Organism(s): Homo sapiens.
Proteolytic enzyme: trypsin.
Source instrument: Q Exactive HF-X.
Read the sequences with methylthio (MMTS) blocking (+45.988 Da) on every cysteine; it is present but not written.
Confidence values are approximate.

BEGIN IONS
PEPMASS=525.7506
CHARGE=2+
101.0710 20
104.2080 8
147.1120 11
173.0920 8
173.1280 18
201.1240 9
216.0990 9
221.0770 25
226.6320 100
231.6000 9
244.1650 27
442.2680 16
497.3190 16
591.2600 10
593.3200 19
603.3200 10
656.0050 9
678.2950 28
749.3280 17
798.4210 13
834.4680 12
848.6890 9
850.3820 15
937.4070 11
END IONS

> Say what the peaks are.
147.1120  y1
244.1650  y2
442.2680  y4
591.2600  y5
678.2950  y6
749.3280  y7
850.3820  y8
937.4070  y9
201.1240  b2
173.1280  a2

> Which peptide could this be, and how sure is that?
* LSTASCPTPK [0.99]

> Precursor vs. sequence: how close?
The computed m/z is 525.7516; the error is therefore -1.8 ppm.

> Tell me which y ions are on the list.
y1, y2, y4, y5, y6, y7, y8 and y9.